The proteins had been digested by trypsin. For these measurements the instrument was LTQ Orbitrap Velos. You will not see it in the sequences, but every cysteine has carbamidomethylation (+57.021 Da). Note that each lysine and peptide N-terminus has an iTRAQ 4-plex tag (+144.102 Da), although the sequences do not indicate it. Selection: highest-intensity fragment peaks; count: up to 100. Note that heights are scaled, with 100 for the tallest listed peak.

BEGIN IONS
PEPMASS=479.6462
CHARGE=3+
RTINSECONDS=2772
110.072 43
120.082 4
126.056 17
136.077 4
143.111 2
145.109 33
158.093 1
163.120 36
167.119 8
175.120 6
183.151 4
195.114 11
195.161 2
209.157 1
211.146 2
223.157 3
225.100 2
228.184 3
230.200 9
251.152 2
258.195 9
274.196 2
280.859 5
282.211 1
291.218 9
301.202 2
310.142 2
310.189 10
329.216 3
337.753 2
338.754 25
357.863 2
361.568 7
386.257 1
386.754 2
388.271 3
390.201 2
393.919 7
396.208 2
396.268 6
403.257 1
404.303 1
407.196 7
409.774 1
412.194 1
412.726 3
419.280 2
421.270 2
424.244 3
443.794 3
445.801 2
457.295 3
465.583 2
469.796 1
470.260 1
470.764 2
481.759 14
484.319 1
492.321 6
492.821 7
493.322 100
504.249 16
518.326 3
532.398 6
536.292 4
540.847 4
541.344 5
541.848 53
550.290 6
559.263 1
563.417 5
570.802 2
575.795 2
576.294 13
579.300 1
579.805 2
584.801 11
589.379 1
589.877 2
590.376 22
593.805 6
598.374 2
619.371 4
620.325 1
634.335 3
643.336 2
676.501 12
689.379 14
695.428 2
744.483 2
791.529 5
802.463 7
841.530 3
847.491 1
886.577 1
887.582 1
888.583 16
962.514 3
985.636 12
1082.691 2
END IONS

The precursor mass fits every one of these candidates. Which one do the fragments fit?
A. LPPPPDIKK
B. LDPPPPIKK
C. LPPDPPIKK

Candidate A, LPPPPDIKK. A count of matched b and y ions gives 14 for A, 9 for B and 11 for C.

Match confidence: 0.99
Fragment assignments:
- 291.218: y1+ +K
- 563.417: y2+ +K
- 282.211: y2++
- 676.501: y3+ +I
- 338.754: y3++
- 791.529: y4+ +D
- 396.268: y4++
- 888.583: y5+ +P
- 985.636: y6+ +P
- 493.322: y6++
- 329.216: y6+++
- 1082.691: y7+ +P
- 541.848: y7++
- 361.568: y7+++
- 590.376: y8++ +P
- 393.919: y8+++
- 258.195: b1+ +L
- 484.319: y6-H2O++
- 230.200: a1+
- 167.119: internal PP-CO
- 195.114: internal PP
- 310.142: internal PPD
- 407.196: internal PPPD
- 504.249: internal PPPPD
- 598.374: internal PDIK
- 695.428: internal PPDIK
- 145.109: whole tag